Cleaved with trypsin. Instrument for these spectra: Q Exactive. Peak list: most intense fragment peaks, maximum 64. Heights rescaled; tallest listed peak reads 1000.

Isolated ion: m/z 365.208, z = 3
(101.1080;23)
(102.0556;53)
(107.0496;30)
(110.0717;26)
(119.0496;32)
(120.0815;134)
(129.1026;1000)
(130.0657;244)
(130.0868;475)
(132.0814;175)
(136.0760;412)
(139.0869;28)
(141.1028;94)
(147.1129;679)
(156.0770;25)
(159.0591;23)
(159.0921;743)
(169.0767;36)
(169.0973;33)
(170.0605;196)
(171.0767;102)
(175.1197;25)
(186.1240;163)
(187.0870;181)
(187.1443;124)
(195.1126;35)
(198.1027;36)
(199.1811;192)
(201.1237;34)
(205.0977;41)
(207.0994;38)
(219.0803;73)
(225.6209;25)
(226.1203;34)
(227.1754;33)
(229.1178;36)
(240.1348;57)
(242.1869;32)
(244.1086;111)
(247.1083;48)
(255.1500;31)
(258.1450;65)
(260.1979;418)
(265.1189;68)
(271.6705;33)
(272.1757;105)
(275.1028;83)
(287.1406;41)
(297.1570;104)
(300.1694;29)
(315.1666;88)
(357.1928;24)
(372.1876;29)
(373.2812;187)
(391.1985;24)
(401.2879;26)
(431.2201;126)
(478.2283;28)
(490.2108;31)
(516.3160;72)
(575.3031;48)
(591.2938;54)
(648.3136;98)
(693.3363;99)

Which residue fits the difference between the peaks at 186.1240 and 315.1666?
For a gap of 129.0426, the match is glutamate (E), with residue mass 129.0426.

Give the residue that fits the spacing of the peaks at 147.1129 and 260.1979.
With a residue mass of 113.0841, leucine or isoleucine (L/I) matches the gap of 113.0850.

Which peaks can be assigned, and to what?
101.1080 immonium K, 102.0556 immonium E, 129.1026 y(1)-18, 130.0868 y(1)-17, 136.0760 immonium Y, 147.1129 y(1), 159.0921 immonium W, 169.0973 b(2)-17, 186.1240 b(2), 187.1443 y(3)^2+, 199.1811 internal-IL-28, 227.1754 internal-IL, 240.1348 internal-KE-18, 242.1869 y(2)-18, 244.1086 internal-GW, 258.1450 internal-KE, 260.1979 y(2), 271.6705 y(4)-17^2+, 272.1757 internal-WI-28, 297.1570 b(3)-18, 300.1694 internal-WI, 315.1666 b(3), 357.1928 internal-GWI, 373.2812 y(3), 478.2283 b(4)

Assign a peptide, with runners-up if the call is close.
#1 GKEYGWILK, 0.99

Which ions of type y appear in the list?
y1, y2 and y3.